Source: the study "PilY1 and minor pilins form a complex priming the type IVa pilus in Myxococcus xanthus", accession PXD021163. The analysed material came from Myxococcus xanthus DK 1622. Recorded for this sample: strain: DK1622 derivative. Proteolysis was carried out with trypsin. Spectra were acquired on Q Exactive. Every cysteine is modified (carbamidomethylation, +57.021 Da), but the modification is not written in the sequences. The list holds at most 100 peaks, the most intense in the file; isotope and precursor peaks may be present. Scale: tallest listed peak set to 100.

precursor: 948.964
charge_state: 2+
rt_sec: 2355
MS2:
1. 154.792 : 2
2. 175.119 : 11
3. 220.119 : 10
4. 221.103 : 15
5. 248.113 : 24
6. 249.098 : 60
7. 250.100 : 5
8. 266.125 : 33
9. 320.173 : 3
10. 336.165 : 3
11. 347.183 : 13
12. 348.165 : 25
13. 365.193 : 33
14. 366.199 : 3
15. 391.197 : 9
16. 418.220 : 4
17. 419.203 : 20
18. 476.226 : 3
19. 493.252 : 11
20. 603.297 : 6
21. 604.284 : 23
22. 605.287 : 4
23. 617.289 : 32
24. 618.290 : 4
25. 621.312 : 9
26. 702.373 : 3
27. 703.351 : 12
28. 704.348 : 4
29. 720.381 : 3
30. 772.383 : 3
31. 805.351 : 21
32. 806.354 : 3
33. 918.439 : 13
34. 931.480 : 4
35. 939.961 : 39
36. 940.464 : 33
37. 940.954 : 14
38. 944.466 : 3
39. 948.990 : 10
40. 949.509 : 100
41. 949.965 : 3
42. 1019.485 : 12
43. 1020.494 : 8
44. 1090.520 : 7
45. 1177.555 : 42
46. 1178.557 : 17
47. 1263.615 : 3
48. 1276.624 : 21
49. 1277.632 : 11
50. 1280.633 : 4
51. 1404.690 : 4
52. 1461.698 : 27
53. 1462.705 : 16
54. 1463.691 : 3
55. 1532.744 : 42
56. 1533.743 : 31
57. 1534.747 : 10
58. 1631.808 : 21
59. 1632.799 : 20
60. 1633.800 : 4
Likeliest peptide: QHVAGQVSATLGMPESER [99%]
Chemical formula: C78H129N25O28S
Protein: Polyketide synthase type I (MXAN_4298, Q1D4F0)
Location: 1736-1753
Protein's organism: Myxococcus xanthus
Observed mass: 1895.913 Da
Assignments:
  249.098 b_2-NH3
  1177.555 y_11
  1532.744 y_15
  939.961 precursor-H2O++
  365.193 b_3
  266.125 b_2
  940.464 precursor-H2O++ M+1
  617.289 y_5
  1533.743 y_15 M+1
  1461.698 y_14
  348.165 b_3-NH3
  248.113 b_2-H2O
  604.284 b_6-NH3
  1631.808 y_16
  805.351 y_7
  1276.624 y_12
  419.203 b_4-NH3
  1632.799 y_16 M+1
  1178.557 y_11 M+1
  1462.705 y_14 M+1
  347.183 b_3-H2O
  918.439 y_8
  703.351 b_7-NH3
  1019.485 y_9
  493.252 b_5
  175.119 y_1
  1277.632 y_12 M+1
  1534.747 y_15 M+2
  621.312 b_6
  391.197 y_3
  1020.494 y_9 M+1
  1090.520 y_10
  603.297 b_6-H2O
  250.100 b_2-NH3 M+1
  1404.690 y_13
  418.220 b_4-H2O
  1633.800 y_16 M+2
  1280.633 b_13
  605.287 b_6-NH3 M+1
  618.290 y_5 M+1
  476.226 b_5-NH3
  702.373 b_7-H2O
  720.381 b_7
  806.354 y_7 M+1
  1263.615 b_13-NH3
  366.199 b_3 M+1